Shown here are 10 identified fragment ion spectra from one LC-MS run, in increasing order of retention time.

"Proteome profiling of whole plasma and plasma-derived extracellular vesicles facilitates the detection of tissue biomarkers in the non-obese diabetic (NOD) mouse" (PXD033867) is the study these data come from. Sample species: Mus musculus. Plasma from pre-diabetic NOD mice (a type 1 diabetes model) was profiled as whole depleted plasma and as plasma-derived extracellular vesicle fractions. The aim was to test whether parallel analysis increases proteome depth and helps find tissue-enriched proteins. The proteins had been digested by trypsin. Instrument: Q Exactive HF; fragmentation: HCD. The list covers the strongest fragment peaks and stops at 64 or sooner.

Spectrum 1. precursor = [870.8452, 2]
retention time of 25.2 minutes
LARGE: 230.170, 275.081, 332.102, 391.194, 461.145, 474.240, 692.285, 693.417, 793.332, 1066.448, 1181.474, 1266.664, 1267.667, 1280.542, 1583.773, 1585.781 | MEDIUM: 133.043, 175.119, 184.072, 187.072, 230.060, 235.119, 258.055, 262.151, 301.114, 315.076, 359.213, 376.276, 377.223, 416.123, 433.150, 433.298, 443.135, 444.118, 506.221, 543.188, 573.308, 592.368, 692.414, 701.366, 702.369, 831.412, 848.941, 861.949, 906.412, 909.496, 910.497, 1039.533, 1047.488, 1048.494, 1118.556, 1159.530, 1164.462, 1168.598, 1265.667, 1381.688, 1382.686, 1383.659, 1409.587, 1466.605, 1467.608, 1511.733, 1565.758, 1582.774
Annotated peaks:
175.119	y1 +R
262.151	y2 +S
391.194	y3 +E
506.221	y4 +D
692.285	y6 +GE
793.332	y7 +T
906.412	y8 +I
1066.448	y9 +C[Carbamidomethyl]
1181.474	y10 +D
1280.542	y11 +V
1409.587	y12 +E
1466.605	y13 +G
275.081	b2 +C[Carbamidomethyl]N
332.102	b3 +G
461.145	b4 +E
258.055	b2-17
315.076	b3-17
443.135	b4-18
444.118	b4-17
543.188	b5-17
133.043	a1
433.150	a4
187.072	int. GE
301.114	int. NGE
1467.608	y13 M+1
Leading candidate: C[Carbamidomethyl]NGEVDC[Carbamidomethyl]ITGEDESR (99%)
Monoisotopic mass: 1739.6727 Da
Organism: Mus musculus

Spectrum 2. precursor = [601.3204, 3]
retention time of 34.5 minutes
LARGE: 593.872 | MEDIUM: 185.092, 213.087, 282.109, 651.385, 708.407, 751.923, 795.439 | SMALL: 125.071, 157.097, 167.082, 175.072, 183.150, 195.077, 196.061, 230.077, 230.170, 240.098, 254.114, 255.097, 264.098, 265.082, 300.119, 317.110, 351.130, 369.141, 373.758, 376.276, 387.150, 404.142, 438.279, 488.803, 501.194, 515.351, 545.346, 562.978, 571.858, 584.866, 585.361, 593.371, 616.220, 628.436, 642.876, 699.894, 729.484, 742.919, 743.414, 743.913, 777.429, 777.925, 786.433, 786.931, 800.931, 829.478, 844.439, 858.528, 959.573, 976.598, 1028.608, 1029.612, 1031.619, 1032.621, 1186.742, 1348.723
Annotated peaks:
376.276	y1 +K[TMT6plex]
373.758	y4^2 +TIR
438.279	y5^2 +E
976.598	y6 +T
488.803	y6^2
545.346	y7^2 +L
1186.742	y8 +P
593.872	y8^2
651.385	y9^2 +D
708.407	y10^2 +N
751.923	y11^2 +S
795.439	y12^2 +S
562.978	y13^3 +P
213.087	b2 +DP
300.119	b3 +S
387.150	b4 +S
501.194	b5 +N
616.220	b6 +D
515.351	y2-17
628.436	y3-17
729.484	y4-17
858.528	y5-17
959.573	y6-17
584.866	y8-18^2
585.361	y8-17^2
642.876	y9-17^2
699.894	y10-17^2
742.919	y11-18^2
743.414	y11-17^2
786.433	y12-18^2
786.931	y12-17^2
195.077	b2-18
282.109	b3-18
369.141	b4-18
185.092	a2
175.072	int. SS
230.077	int. ND
317.110	int. SND
404.142	int. SSND
230.170	whole tag
743.913	y11-17^2 M+1
Leading candidate: DPSSNDPLTETIRK[TMT6plex] (99%)
Monoisotopic mass: 1800.9420 Da
Organism: Mus musculus

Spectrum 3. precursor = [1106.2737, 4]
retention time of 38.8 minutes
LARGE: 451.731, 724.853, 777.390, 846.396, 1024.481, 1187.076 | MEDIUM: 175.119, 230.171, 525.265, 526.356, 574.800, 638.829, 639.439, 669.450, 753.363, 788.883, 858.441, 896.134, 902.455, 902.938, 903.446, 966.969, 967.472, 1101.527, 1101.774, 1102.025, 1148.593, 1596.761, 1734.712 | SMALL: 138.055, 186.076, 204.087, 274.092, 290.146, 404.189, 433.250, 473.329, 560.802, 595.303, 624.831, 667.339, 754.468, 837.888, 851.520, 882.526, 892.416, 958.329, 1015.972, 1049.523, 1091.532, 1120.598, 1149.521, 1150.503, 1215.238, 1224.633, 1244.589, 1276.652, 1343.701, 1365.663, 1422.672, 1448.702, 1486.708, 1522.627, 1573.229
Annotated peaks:
175.119	y1 +R
290.146	y2 +D
404.189	y3 +N
777.390	y6 +PYL
892.416	y7 +D
1149.521	y9 +QE
1522.627	y12 +EED
1734.712	y14 +PD
1187.076	y18^2
1244.589	y19^2 +D
1422.672	y22^2 +DLQ
1486.708	y24^2 +GA
902.455	b6
451.731	b6^2
1049.523	b7 +F
525.265	b7^2
1148.593	b8 +V
574.800	b8^2
1276.652	b9 +Q
638.829	b9^2
667.339	b10^2 +G
1448.702	b11 +N[Deamidated]
724.853	b11^2
753.363	b12^2 +G
788.883	b13^2 +A
846.396	b14^2 +D
902.938	b15^2 +L
966.969	b16^2 +Q
1024.481	b17^2 +D
858.441	b20^3 +PAK[TMT6plex]
1343.701	b21^2 +I
896.134	b21^3
1215.238	b29^3
837.888	b14-17^2
1015.972	b17-17^2
1120.598	a8
1101.527	prec-17^4
526.356	int. PAK[TMT6plex]
639.439	int. PAK[TMT6plex]I
851.520	int. PAK[TMT6plex]IPD
230.171	whole tag
903.446	b15^2 M+1
967.472	b16^2 M+1
1101.774	prec-17^4 M+1
1102.025	prec-17^4 M+2
Leading candidate: [TMT6plex]-ARENSDFVQGN[Deamidated]GADLQDPAK[TMT6plex]IPDEEDQEDPYLNDR via the M+2 peak (90%)
Monoisotopic mass: 4419.0781 Da
Organism: Mus musculus

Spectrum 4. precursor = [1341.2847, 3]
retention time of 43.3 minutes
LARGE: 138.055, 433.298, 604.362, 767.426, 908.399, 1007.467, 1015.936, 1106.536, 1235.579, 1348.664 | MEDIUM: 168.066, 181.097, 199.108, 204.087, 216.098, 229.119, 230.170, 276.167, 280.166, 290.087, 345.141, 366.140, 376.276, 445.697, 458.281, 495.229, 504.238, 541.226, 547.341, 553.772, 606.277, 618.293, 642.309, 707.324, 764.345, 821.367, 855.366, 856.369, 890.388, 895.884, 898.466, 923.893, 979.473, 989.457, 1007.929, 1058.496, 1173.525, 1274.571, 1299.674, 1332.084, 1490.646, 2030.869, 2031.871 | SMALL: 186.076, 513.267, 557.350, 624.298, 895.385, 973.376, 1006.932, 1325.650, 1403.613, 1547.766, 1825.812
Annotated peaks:
376.276	y1 +K[TMT6plex]
433.298	y2 +G
547.341	y3 +N
604.362	y4 +G
767.426	y5 +Y
898.466	y6 +M
1058.496	y7 +C[Carbamidomethyl]
1173.525	y8 +D
1274.571	y9 +T
1403.613	y10 +E
1490.646	y11 +S
895.385	y14^2 +PSD
923.893	y15^2 +G
2030.869	y17 +PS
1015.936	y17^2
606.277	b3 +[TMT6plex]-C[Carbamidomethyl]SE
707.324	b4 +T
764.345	b5 +G
821.367	b6 +G
908.399	b7 +S
1007.467	b8 +V
1106.536	b9 +V
1235.579	b10 +E
1348.664	b11 +L
1006.932	y17-18^2
890.388	b7-18
989.457	b8-18
979.473	a8
181.097	int. PT-18
199.108	int. PT
216.098	int. SQ
229.119	int. VE
345.141	int. SQE
513.267	int. PTVSQ
541.226	int. PSGPSD
642.309	int. PTVSQE
230.170	whole tag
895.884	y14^2 M+1
2031.871	y17 M+1
Leading candidate: [TMT6plex]-C[Carbamidomethyl]SETGGSVVELPTVSQEPSGPSDSETDC[Carbamidomethyl]MYGNGK[TMT6plex] via the M+2 peak (98%)
Monoisotopic mass: 4018.8124 Da
Organism: Mus musculus

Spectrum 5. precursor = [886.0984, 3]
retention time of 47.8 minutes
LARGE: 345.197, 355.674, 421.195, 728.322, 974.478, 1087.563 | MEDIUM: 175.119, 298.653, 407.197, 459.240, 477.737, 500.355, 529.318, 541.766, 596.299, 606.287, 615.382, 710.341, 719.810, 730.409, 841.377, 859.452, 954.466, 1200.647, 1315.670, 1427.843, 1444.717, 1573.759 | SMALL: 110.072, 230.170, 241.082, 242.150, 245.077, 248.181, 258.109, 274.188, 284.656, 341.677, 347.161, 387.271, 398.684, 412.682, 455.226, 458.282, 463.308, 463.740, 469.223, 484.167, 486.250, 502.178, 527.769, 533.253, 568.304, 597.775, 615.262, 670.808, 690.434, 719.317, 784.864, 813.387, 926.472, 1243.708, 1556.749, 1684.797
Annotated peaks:
175.119	y1 +R
274.188	y2 +V
387.271	y3 +L
500.355	y4 +I
615.382	y5 +D
730.409	y6 +D
859.452	y7 +E
974.478	y8 +D
1087.563	y9 +I
1200.647	y10 +L
1315.670	y11 +D
1444.717	y12 +E
1573.759	y13 +E
345.197	b1 +[TMT6plex]-N[Deamidated]
459.240	b2 +N
596.299	b3 +H
298.653	b3^2
710.341	b4 +N
355.674	b4^2
841.377	b5 +M
421.195	b5^2
954.466	b6 +L
477.737	b6^2
541.766	b7^2 +Q
606.287	b8^2 +E
670.808	b9^2 +E
728.322	b10^2 +D
784.864	b11^2 +L
1684.797	y14-17
347.161	b4-17^2
412.682	b5-17^2
469.223	b6-17^2
533.253	b7-17^2
597.775	b8-17^2
719.317	b10-18^2
719.810	b10-17^2
568.304	a3
813.387	a5
926.472	a6
242.150	int. LQ
245.077	int. ED
258.109	int. QE
502.178	int. QEED
110.072	imm. H
230.170	whole tag
Leading candidate: [TMT6plex]-N[Deamidated]NHNMLQEEDLIDEDDILVR via the M+1 peak (90%)
Monoisotopic mass: 2654.2697 Da
Organism: Mus musculus

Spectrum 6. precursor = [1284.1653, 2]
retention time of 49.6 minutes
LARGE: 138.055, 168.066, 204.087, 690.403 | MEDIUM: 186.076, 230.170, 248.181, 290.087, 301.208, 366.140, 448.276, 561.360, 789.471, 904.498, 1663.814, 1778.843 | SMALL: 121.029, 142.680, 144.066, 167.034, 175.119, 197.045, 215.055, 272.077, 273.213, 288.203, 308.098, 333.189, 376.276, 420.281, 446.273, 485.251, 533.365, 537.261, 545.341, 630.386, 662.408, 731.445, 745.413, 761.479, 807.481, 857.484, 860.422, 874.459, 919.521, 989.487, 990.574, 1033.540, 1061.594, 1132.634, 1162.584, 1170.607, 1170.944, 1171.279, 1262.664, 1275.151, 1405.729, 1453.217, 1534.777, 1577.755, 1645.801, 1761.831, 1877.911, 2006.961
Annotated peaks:
175.119	y1 +R
333.189	y3 +TG
446.273	y4 +I
545.341	y5 +V
731.445	y7 +SV
919.521	y9 +ST
1061.594	y11 +AA
1132.634	y12 +A
1405.729	y15 +GSE
1534.777	y16 +E
1663.814	y17 +E
1778.843	y18 +N[Deamidated]
1877.911	y19 +V
2006.961	y20 +E
301.208	b1 +[TMT6plex]-A
448.276	b2 +F
561.360	b3 +L
690.403	b4 +E
789.471	b5 +V
904.498	b6 +N[Deamidated]
1033.540	b7 +E
1162.584	b8 +E
1577.755	b13
1645.801	y17-18
273.213	a1
420.281	a2
533.365	a3
662.408	a4
761.479	a5
1275.151	prec-18^2
230.170	whole tag
Leading candidate: [TMT6plex]-AFLEVN[Deamidated]EEGSEAAASTSVVITGR (90%)
Monoisotopic mass: 2566.2965 Da
Organism: Mus musculus

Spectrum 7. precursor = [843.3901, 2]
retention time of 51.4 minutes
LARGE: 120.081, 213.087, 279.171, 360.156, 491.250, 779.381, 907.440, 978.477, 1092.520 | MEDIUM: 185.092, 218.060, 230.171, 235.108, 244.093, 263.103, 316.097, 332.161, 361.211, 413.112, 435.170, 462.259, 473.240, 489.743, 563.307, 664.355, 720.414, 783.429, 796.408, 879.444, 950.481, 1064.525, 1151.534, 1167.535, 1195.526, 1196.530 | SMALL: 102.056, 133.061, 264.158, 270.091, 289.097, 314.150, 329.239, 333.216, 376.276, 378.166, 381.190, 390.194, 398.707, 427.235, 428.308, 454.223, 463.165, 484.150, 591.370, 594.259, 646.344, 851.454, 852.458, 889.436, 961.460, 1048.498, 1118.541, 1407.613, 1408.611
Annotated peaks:
279.171	y2 +FL
491.250	y4 +PD
594.259	y5 +C
361.211	b1 +[TMT6plex]-M
462.259	b2 +T
563.307	b3 +T
664.355	b4 +T
779.381	b5 +D
907.440	b6 +Q
978.477	b7 +A
1092.520	b8 +N
1195.526	b9 +C
1407.613	b11 +PD
473.240	y4-18
646.344	b4-18
889.436	b6-18
333.216	a1
879.444	a6
950.481	a7
1064.525	a8
1167.535	a9
185.092	int. PD-28
213.087	int. PD
218.060	int. NC
235.108	int. DF-28
244.093	int. DQ
263.103	int. DF
289.097	int. ANC
316.097	int. CPD
360.156	int. PDF
463.165	int. CPDF
120.081	imm. F
230.171	whole tag
1196.530	b9 M+1
1408.611	b11 M+1
Leading candidate: [TMT6plex]-MTTTDQANCPDFL (99%)
Monoisotopic mass: 1684.7639 Da
Organism: Mus musculus

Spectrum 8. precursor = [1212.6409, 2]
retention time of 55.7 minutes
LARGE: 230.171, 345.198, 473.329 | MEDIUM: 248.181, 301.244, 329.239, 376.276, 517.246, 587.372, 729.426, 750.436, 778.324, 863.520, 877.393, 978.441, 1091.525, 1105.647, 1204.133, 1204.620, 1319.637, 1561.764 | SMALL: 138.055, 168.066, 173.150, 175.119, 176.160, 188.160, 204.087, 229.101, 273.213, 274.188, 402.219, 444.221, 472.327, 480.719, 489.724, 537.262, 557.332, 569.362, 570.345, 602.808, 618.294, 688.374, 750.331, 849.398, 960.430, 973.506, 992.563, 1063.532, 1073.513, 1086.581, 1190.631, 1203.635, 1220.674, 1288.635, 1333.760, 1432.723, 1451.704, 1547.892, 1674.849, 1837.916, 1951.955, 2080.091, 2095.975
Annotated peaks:
376.276	y1 +K[TMT6plex]
473.329	y2 +P
587.372	y3 +N
750.436	y4 +Y
863.520	y5 +L
992.563	y6 +E
1105.647	y7 +L
1220.674	y8 +D
1333.760	y9 +L
1547.892	y11 +TL
2080.091	y16
345.198	b1 +[TMT6plex]-N[Deamidated]
402.219	b2 +G
517.246	b3 +D
618.294	b4 +T
778.324	b5 +C[Carbamidomethyl]
877.393	b6 +V
978.441	b7 +T
1091.525	b8 +L
1204.620	b9 +L
1319.637	b10 +D
1432.723	b11 +L
1561.764	b12 +E
1674.849	b13 +L
1837.916	b14 +Y
1951.955	b15 +N
569.362	y3-18
570.345	y3-17
960.430	b7-18
1073.513	b8-18
750.331	a5
849.398	a6
1063.532	a8
1203.635	prec-18^2
1204.133	prec-17^2
230.171	whole tag
Leading candidate: [TMT6plex]-N[Deamidated]GDTC[Carbamidomethyl]VTLLDLELYNPK[TMT6plex] (99%)
Monoisotopic mass: 2423.2660 Da
Organism: Mus musculus

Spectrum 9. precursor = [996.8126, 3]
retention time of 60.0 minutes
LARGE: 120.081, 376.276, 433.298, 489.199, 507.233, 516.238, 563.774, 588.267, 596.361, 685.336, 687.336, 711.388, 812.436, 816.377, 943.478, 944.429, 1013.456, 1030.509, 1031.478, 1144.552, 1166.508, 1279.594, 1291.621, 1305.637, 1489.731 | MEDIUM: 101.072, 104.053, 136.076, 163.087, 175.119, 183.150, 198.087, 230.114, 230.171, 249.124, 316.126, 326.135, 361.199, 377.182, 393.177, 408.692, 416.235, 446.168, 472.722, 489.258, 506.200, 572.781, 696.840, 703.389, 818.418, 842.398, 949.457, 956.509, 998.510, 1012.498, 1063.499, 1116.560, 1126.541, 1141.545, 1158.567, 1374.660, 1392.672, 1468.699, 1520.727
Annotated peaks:
376.276	y1 +K[TMT6plex]
433.298	y2 +G
596.361	y3 +Y
711.388	y4 +D
812.436	y5 +T
943.478	y6 +M
1030.509	y7 +S
1158.567	y8 +Q
1305.637	y9 +F
1468.699	y10 +Y
416.235	b2 +[TMT6plex]-AD
685.336	b5 +GPD
816.377	b6 +M
944.429	b7 +Q
1144.552	b9 +SL
1291.621	b10 +F
1392.672	b11 +T
1520.727	b12 +Q
1012.498	y7-18
1141.545	y8-17
1013.456	b8-18
1126.541	b9-18
1374.660	b11-18
1116.560	a9
230.114	int. TQ
249.124	int. FT
377.182	int. FTQ
393.177	int. TQY
101.072	imm. Q
104.053	imm. M
120.081	imm. F
136.076	imm. Y
230.171	whole tag
Leading candidate: [TMT6plex]-ADGPDMQSLFTQYFQSMTDYGK[TMT6plex] (99%)
Monoisotopic mass: 2987.4087 Da
Organism: Mus musculus

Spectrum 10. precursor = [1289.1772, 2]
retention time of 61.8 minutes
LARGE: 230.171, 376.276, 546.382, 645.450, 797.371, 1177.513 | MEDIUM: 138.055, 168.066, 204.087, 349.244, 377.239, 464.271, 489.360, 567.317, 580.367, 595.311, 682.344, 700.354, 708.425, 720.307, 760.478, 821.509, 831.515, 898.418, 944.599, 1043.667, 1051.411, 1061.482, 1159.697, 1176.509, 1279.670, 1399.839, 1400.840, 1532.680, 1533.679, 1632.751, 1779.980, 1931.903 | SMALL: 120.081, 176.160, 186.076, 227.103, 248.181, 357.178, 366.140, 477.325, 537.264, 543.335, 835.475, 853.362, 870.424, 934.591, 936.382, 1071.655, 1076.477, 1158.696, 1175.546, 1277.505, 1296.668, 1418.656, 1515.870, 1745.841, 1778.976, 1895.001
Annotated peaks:
376.276	y1 +K[TMT6plex]
489.360	y2 +I
546.382	y3 +G
645.450	y4 +V
760.478	y5 +D
831.515	y6 +A
944.599	y7 +L
1043.667	y8 +V
1158.696	y9 +D
1399.839	y11 +LQ
1778.976	y14 +TYD
377.239	b1 +[TMT6plex]-F
464.271	b2 +S
595.311	b3 +M
682.344	b4 +S
797.371	b5 +D
898.418	b6 +T
1061.482	b7 +Y
1176.509	b8 +D
1532.680	b11 +LQD
349.244	a1
567.317	a3
870.424	a6
1279.670	prec-17^2
357.178	int. DLQ
120.081	imm. F
230.171	whole tag
1159.697	y9 M+1
1177.513	b8 M+1
1400.840	y11 M+1
1533.679	b11 M+1
1779.980	y14 M+1
Leading candidate: [TMT6plex]-FSMSDTYDLQDVLADVGIK[TMT6plex] via the M+2 peak (95%); [TMT6plex]-FSMSDTYDLQ[Deamidated]DVLADVGIK[TMT6plex] via the M+1 peak (5%)
Monoisotopic mass: 2574.3293 Da